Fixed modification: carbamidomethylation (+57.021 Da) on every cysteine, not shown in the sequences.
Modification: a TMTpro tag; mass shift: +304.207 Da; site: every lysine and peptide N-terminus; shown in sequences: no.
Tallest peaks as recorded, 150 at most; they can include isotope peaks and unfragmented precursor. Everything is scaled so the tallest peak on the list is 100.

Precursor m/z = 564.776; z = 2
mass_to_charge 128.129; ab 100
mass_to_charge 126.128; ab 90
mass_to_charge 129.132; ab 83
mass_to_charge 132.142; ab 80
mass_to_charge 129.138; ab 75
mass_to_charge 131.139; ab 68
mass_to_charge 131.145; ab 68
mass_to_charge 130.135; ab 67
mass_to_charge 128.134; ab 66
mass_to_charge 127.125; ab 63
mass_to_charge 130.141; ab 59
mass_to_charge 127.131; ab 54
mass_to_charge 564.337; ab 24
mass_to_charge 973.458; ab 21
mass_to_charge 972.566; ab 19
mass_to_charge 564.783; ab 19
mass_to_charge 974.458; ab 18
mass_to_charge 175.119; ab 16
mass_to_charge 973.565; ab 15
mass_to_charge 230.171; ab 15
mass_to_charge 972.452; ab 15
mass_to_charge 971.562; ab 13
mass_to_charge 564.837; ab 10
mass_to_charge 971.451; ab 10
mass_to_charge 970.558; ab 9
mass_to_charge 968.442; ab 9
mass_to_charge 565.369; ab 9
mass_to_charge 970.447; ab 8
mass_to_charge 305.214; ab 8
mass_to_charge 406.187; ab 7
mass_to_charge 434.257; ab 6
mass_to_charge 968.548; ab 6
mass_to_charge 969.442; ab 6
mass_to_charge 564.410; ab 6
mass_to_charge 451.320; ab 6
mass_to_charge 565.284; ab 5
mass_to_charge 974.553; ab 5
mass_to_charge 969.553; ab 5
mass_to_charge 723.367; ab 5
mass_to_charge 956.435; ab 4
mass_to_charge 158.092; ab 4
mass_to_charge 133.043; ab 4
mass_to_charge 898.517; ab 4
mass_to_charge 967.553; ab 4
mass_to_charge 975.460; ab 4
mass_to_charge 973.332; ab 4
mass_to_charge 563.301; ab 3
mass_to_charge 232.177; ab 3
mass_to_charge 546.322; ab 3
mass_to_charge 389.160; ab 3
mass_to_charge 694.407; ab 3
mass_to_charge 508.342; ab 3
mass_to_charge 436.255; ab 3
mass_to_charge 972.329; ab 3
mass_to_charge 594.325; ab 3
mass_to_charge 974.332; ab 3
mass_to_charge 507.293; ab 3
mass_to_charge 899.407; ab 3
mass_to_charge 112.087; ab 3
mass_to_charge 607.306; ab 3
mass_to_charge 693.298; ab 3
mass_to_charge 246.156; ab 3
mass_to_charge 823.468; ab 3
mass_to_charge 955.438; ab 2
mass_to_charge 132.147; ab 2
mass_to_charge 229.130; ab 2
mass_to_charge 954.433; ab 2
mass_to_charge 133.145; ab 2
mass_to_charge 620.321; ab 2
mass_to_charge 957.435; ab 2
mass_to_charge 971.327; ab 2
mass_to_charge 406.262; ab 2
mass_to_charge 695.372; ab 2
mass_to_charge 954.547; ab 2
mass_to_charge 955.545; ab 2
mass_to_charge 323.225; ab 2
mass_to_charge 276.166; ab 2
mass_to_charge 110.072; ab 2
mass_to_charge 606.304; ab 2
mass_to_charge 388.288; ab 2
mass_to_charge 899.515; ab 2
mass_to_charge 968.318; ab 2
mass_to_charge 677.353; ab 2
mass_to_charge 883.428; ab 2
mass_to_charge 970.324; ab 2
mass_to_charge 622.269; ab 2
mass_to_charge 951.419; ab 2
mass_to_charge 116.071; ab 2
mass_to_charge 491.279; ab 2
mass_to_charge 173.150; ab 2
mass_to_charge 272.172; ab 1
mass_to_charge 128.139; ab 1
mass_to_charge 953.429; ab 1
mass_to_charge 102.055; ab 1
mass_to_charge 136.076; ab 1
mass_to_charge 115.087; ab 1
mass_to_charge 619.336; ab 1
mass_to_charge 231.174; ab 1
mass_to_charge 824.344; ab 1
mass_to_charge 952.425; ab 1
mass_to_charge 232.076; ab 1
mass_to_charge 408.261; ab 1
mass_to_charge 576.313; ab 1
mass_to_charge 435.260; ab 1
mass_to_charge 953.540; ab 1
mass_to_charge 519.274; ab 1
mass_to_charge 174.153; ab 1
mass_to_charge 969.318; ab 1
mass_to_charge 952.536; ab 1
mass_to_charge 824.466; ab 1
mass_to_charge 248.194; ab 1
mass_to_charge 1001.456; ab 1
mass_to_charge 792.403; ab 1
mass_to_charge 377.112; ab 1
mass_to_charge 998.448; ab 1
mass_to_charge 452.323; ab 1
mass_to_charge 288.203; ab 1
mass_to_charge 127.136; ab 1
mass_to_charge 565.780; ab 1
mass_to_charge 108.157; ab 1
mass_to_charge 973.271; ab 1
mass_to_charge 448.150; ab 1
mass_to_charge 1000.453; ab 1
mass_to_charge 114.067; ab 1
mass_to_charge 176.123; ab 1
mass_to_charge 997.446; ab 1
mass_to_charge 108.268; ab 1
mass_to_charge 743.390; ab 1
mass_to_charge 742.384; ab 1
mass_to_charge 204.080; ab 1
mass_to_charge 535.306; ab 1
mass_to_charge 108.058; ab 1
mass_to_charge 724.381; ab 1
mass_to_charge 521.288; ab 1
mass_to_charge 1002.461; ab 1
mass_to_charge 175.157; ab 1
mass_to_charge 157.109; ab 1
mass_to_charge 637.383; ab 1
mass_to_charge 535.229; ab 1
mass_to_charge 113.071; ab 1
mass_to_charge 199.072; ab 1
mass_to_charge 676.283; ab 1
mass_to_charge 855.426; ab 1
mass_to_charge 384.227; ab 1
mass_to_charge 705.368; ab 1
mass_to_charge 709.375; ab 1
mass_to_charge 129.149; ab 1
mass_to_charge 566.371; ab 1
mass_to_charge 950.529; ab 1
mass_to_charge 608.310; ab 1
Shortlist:
1. MASECAR (prob. 99%)
Elemental formula: C38[13C]7H78N12[15N]2O15S2
Calculated mass: 1127.5388 Da
Bonds covered: 6 of 6
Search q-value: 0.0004
Protein match: T-complex protein 1 subunit beta (CCT2, Q940P8)
Taxon: Arabidopsis thaliana
Neutral mass: 1127.537 Da
Residues whose order the peaks leave open: none
Peaks accounted for: Imm-E at 102.055 | Imm-R-17 at 112.087 | tag reporter at 126.128 | tag reporter at 127.125 | tag reporter at 127.131 | tag reporter at 127.136 | tag reporter at 128.129 | tag reporter at 128.134 | tag reporter at 128.139 | tag reporter at 129.132 | tag reporter at 129.138 | tag reporter at 130.135 | tag reporter at 130.141 | tag reporter at 131.139 | tag reporter at 131.145 | tag reporter at 132.142 | tag reporter at 132.147 | Imm-C(cam) at 133.043 | tag reporter at 133.145 | y1-18 at 157.109 | y1-17 at 158.092 | y1 at 175.119 | y1 13C at 176.123 | y2-17 at 229.130 | y2 at 246.156 | intact tag at 305.214 | y3-17 at 389.160 | y3 at 406.187 | a1 at 408.261 | b1 at 436.255 | b2 at 507.293 | y4 at 535.229 | b3-18 at 576.313 | b3 at 594.325 | y6 at 693.298 | a4 at 695.372 | b4 at 723.367 | b6 at 954.433 | b6 13C at 955.438

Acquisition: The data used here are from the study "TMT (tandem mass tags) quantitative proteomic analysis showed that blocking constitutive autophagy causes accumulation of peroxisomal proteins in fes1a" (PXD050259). The sample is from Arabidopsis thaliana. The sample: material: seedlings; medium: MS solid medium. Proteolysis was carried out with trypsin. The spectra come from Q Exactive HF, and fragmentation was by HCD.